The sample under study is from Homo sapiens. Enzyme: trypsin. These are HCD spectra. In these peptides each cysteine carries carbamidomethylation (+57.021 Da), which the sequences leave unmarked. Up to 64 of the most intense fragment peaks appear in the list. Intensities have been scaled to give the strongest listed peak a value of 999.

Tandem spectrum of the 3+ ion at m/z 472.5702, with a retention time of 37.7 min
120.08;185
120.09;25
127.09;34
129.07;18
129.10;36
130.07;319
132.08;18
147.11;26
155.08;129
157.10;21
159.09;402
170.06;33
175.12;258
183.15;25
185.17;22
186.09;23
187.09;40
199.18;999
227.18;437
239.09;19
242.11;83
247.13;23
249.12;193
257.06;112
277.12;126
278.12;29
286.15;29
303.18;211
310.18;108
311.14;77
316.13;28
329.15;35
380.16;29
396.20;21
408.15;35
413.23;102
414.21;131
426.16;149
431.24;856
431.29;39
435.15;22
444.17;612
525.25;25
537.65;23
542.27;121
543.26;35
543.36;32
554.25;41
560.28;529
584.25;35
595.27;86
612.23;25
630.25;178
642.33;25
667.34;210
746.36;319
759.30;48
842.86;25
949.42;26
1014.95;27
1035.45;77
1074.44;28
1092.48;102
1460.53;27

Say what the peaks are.
175.12,y1
303.18,y2
431.24,y3
560.28,y4
746.36,y5
1035.45,y8
1092.48,y9
595.27,y10^2
227.18,b2
286.15,y2-17
413.23,y3-18
414.21,y3-17
542.27,y4-18
199.18,a2
127.09,int. PG-28
155.08,int. PG
242.11,int. PGS
316.13,int. WE
329.15,int. PGSS
444.17,int. PGSSD
630.25,int. PGSSDW
159.09,imm(W)

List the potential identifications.
LLPGSSDWEQQR (99%)

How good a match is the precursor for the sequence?
Computed m/z 472.5686, giving +3.3 ppm error.

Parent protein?
Tubulin polyglutamylase TTLL7 (TTLL7, Q6ZT98), residues 409 to 420.

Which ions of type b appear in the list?
b2.

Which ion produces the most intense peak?
At m/z 199.18 the ion is a2, which denotes the first 2 residues (LL), charge 1+, minus CO.